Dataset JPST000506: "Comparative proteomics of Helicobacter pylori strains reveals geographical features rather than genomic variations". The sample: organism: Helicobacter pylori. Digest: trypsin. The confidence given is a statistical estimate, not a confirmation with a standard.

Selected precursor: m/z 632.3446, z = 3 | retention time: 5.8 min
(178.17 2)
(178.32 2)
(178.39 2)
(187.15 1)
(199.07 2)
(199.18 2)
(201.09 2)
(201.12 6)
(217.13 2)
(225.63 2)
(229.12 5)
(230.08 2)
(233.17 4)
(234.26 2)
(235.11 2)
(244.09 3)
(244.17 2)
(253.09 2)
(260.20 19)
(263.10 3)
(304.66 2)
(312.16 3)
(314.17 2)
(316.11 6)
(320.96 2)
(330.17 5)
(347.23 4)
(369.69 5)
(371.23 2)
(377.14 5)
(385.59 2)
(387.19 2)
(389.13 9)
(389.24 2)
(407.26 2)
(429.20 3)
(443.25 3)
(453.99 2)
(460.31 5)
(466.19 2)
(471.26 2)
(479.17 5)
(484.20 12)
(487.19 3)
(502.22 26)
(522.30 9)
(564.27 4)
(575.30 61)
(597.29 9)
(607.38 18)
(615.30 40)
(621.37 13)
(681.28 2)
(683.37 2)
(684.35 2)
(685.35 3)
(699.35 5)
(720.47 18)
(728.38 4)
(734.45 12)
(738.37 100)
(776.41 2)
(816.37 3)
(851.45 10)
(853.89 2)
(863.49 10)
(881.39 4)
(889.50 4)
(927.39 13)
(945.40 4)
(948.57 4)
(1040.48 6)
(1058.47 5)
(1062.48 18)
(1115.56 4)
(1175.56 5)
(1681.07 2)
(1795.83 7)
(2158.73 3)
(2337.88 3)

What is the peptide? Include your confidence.
KDNLVDFDDLLFLSLK, 99%

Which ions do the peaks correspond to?
260.20 [y2+ +LK], 347.23 [y3+ +S], 460.31 [y4+ +L], 607.38 [y5+ +F], 720.47 [y6+ +L], 948.57 [y8+ +DL], 471.26 [b4+], 685.35 [b6+ +VD], 1062.48 [b9+ +FDD], 1175.56 [b10+ +L]
Probable second peptide in the scan: LGDTDLIAEVEHDYTIYGEELK/4 at m/z 631.56, with 387.19 [b4+], 389.24 [y3+], 502.22 [b5+], 575.30 [y5+], 615.30 [b6+], 728.38 [b7+], 738.37 [y6+], 851.45 [y7+], 1115.56 [y9+], 1795.83 [y15+]